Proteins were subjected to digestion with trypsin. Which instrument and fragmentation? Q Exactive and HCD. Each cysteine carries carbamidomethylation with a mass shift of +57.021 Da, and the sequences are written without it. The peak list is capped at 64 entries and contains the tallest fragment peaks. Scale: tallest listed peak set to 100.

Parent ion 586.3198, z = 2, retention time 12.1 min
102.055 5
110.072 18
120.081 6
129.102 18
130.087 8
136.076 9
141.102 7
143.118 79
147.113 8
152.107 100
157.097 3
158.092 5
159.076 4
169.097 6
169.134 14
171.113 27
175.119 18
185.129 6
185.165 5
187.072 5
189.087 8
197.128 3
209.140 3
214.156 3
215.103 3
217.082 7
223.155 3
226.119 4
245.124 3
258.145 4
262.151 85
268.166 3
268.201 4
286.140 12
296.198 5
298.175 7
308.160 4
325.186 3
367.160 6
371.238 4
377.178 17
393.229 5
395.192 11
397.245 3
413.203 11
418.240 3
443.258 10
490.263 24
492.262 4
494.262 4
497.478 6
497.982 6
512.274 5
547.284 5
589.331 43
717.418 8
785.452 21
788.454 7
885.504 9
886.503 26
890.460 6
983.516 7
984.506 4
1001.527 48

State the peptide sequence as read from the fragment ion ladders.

Charge 2+ and m/z 586.3198 put the neutral mass of the precursor at 1170.625 Da.

y ions read from the C-terminal end; the starting point is water plus a proton (19.018):
y1 175.119: +156.101 = R
y2 262.151: +87.032 = S
y3 377.178: +115.027 = D
y4 490.263: +113.085 = L/I
y5 589.331: +99.068 = V
y? 785.452: +196.121 = maybe P + V; order not shown
y? 886.503: +101.051 = T
y? 1001.527: +115.024 = D
Intact peptide (MH+) less the final y ion: 170.11 = maybe A + V, or G + L/I; order not shown

b ions in order from the N-terminus, measured from a proton (1.007):
b2 171.113: +170.106 = maybe A + V, or G + L/I; order not shown
b3 286.140: +115.027 = D

That gives [170.106]DT[196.121]VLDSR; these steps do not settle the rest. Any L could be I.

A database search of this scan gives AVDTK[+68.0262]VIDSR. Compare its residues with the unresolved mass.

- AV: calculated 170.106, observed 170.106
- K[+68.0262]: calculated 196.121, observed 196.121
Whole peptide: calculated 1170.624 Da, measured 1170.625.

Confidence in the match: 0.90
Fragment ions:
a2: 143.118
y1-17: 158.092
b2: 171.113
y1: 175.119
int. DT-28: 189.087
int. VD: 215.103
int. DT: 217.082
y2-17: 245.124
a3: 258.145
y2: 262.151
int. K[+68.0262]V-28: 268.201
b3: 286.140
int. K[+68.0262]V: 296.198
int. TK[+68.0262]: 298.175
y3: 377.178
y6^2: 393.229
int. DTK[+68.0262]-18: 395.192
int. TK[+68.0262]V: 397.245
int. DTK[+68.0262]: 413.203
y4: 490.263
y8-18^2: 492.262
int. VDTK[+68.0262]: 512.274
y5: 589.331
y6: 785.452
y7: 886.503
y8-18: 983.516
y8-17: 984.506
y8: 1001.527